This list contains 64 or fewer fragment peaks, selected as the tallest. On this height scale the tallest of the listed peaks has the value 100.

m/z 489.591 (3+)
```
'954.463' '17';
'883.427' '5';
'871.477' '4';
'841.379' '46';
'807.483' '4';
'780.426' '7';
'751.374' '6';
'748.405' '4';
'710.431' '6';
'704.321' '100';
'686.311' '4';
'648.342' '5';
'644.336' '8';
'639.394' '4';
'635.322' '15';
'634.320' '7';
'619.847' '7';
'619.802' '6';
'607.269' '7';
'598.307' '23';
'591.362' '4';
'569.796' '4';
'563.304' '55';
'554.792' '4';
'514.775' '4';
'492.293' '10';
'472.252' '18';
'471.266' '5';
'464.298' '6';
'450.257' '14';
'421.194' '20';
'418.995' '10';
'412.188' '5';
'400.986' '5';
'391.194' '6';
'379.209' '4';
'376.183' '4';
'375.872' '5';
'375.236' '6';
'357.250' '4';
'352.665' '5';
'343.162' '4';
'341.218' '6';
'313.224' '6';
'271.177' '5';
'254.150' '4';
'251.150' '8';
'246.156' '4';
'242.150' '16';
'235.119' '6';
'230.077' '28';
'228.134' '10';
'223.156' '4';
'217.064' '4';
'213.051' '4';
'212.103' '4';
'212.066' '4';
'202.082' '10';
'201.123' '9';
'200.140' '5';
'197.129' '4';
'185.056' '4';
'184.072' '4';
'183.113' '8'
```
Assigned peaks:
391.194: y3 +SER
607.269: y5 +SE
704.321: y6 +P
352.665: y6^2
841.379: y7 +H
421.194: y7^2
954.463: y8 +I
569.796: y10^2 +AI
598.307: y11^2 +G
686.311: y6-18
412.188: y7-18^2
254.150: b3-18
228.134: internal VGA
242.150: internal GAI
341.218: internal VGAI
Best match: ATVGAIIHPSESER
Confidence: secure, 99%
Modified residues: none
Monoisotopic mass: 1465.7525 Da
Backbone bonds with an ion: 7 of 13
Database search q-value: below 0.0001
Protein: Nudix/MutT family protein (CT0931, Q8KDW3)
Observed mass: 1465.751 Da

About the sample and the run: The sample analysed here came from Chlorobaculum tepidum TLS. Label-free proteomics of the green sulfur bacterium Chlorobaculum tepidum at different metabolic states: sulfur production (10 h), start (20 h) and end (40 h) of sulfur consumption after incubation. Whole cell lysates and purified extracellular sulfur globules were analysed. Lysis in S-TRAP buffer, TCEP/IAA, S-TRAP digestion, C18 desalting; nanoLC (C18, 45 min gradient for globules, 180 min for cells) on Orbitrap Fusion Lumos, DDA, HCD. Sample details: material: whole cell lysate; time: 20 hours post incubation. Peptides were produced with trypsin as the protease. Dissociation method: HCD.